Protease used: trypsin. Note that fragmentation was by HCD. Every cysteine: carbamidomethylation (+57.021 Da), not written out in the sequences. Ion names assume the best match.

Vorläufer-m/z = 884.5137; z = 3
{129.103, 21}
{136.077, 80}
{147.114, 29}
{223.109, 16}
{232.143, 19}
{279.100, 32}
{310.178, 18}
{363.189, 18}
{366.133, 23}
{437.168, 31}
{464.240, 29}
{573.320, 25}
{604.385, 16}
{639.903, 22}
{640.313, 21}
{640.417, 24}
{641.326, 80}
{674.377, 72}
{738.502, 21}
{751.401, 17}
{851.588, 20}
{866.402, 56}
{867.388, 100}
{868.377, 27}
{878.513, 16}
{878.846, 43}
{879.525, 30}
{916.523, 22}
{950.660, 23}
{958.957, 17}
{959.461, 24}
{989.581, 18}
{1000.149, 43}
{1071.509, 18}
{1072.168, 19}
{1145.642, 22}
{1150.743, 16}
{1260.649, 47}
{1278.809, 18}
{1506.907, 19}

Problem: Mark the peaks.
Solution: y1 = 147.114, y3 = 363.189, y4 = 464.240, y6 = 674.377, y8 = 916.523, y10^2 = 573.320, y11 = 1260.649, y14^2 = 751.401, b6 = 738.502, b7 = 851.588, b8 = 950.660, b10 = 1150.743, b11^2 = 604.385, b12 = 1278.809, b12^2 = 639.903, b14 = 1506.907, b18^2 = 989.581, y1-18 = 129.103, prec-18^3 = 878.513, prec-17^3 = 878.846

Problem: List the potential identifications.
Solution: KRLNIIIVAEGAIDTQNKPITSEK (99%)

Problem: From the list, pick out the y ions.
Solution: y1, y3, y4, y6, y8, y10, y11 and y14.